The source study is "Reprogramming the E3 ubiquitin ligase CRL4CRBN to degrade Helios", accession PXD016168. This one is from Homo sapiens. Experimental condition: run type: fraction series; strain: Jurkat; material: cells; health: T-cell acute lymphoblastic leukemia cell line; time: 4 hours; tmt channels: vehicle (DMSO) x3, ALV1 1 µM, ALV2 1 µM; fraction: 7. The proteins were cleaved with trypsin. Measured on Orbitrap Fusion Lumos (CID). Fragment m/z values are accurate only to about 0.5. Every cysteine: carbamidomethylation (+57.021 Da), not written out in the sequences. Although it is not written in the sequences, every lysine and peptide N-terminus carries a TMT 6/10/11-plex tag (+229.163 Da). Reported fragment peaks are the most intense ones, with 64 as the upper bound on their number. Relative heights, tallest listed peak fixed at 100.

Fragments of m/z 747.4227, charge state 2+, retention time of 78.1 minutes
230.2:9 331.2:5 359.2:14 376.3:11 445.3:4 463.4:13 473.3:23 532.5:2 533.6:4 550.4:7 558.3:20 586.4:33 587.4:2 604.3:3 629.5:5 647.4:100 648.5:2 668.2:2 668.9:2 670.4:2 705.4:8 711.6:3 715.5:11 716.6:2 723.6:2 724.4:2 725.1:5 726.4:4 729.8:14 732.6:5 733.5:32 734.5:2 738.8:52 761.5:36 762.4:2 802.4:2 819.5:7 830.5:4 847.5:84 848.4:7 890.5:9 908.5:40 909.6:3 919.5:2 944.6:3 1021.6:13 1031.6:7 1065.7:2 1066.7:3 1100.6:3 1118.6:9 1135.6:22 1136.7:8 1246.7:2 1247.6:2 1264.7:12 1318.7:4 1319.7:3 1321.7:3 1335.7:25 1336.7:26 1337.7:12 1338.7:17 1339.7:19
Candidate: ENLFNPSSK
Conf.: almost certain
Formula: C61[13C]8H110N14[15N]2O20
Monoisotopic mass: 1492.8291 Da
Share of listed intensity explained: 76%
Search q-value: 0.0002
From protein: Spatacsin (SPG11, Q96JI7)
Location: 553-561
Species: Homo sapiens
Precursor neutral mass: 1492.831 Da
Order taken from the database: none
Fragment matches: y1+ 376.3 | y2+ 463.4 | y3+ 550.4 | y4+ 647.4 | y5+ 761.5 | y6+ 908.5 | y7+ 1021.6 | y8+ 1135.6 | b1+ 359.2 | b2+ 473.3 | b3+ 586.4 | b4+ 733.5 | b5+ 847.5 | b6+ 944.6 | b7+ 1031.6 | b8+ 1118.6 | y3-H2O+ 532.5 | y4-H2O+ 629.5 | y6-H2O+ 890.5 | b4-H2O+ 715.5 | b5-NH3+ 830.5 | b8-H2O+ 1100.6 | a1+ 331.2 | a3+ 558.3 | a4+ 705.4 | a5+ 819.5 | precursor-H2O++ 738.8 | b3+ M+1 587.4 | y4+ M+1 648.5 | b4-H2O+ M+1 716.6 | b4+ M+1 734.5 | y5+ M+1 762.4 | b5+ M+1 848.4 | y6+ M+1 909.6 | y8+ M+1 1136.7